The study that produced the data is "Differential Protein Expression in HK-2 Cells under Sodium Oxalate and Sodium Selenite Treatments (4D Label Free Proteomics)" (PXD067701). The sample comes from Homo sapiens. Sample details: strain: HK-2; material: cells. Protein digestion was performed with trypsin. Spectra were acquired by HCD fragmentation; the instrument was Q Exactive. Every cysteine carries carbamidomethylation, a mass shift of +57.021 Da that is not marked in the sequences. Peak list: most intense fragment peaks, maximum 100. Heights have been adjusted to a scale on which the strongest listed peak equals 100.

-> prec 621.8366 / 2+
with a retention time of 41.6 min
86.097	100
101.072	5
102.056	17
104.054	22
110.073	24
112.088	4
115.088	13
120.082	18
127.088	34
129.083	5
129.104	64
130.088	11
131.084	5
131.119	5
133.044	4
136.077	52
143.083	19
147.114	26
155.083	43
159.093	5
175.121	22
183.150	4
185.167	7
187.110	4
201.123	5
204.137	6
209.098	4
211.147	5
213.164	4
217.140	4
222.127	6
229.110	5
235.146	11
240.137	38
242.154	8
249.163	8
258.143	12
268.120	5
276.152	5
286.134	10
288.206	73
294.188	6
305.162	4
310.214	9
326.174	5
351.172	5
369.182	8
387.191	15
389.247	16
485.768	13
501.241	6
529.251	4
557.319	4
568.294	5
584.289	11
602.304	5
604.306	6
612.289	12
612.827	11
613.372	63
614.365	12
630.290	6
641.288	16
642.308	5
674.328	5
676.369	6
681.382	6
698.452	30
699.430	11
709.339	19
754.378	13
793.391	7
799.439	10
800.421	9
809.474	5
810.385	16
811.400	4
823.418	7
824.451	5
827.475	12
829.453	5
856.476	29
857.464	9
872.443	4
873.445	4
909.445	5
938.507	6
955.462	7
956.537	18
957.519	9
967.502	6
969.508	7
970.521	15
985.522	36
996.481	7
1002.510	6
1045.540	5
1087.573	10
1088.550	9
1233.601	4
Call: EKEGWPLDIR (prob. 0.99)
Mods: none
Formula: C56H87N15O17
Calculated mass: 1241.6404 Da
Explained intensity: 36%
Measured neutral mass: 1241.659 Da
Assignments: 86.097 (imm(L/I)), 102.056 (a1+), 112.088 (imm(R-NH3)), 159.093 (imm(W)), 175.121 (y1+), 240.137 (b2-H2O+), 288.206 (y2+), 326.174 (internal PLD), 369.182 (b3-H2O+), 387.191 (b3+), 612.289 (b5-H2O+), 612.827 (precursor-H2O++), 613.372 (y5+), 630.290 (b5+), 709.339 (b6-H2O+), 856.476 (y7+), 955.462 (b8+), 967.502 (y8-H2O+), 985.522 (y8+)